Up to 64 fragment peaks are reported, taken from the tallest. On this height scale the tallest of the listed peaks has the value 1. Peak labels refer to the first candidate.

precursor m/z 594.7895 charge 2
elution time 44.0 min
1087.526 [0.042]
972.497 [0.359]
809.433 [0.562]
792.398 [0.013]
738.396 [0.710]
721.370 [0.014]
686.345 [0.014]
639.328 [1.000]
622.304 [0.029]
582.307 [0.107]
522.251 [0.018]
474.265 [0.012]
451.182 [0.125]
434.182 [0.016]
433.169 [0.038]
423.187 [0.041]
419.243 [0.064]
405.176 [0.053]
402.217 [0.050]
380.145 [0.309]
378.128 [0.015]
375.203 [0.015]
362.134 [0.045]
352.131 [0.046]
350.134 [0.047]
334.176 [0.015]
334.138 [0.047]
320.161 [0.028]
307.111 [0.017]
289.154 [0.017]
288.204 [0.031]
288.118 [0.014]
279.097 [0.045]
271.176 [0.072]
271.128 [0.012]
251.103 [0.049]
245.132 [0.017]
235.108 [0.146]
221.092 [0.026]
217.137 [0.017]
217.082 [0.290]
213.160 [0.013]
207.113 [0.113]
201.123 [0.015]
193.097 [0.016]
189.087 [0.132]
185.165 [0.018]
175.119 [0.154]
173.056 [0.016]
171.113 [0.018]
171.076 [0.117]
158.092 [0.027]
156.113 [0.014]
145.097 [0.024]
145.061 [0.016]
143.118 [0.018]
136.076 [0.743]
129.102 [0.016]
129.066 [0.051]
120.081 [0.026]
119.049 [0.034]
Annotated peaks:
175.119: y1
288.204: y2
419.243: y3
582.307: y4
639.328: y5
738.396: y6
809.433: y7
972.497: y8
1087.526: y9
217.082: b2
380.145: b3
451.182: b4
158.092: y1-NH3
271.176: y2-NH3
402.217: y3-NH3
622.304: y5-NH3
721.370: y6-NH3
362.134: b3-H2O
433.169: b4-H2O
189.087: a2
423.187: a4
143.118: AV-CO internal
171.113: AV internal
193.097: GY-CO internal
207.113: YA-CO internal
217.137: ML-CO internal
221.092: GY internal
235.108: YA internal
245.132: ML internal
251.103: DY-CO internal
279.097: DY internal
320.161: VGY internal
334.176: YAV internal
350.134: DYA internal
352.131: GYM internal
136.076: immonium Y
Likeliest peptide: TDYAVGYMLR
P(correct): 0.99
Mods: none | Error: -0.0 ppm | Bond coverage: 9 of 9 | Protein's organism: Homo sapiens | Stretches of unproven order: none

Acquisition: The sample derives from Homo sapiens. These are HCD spectra.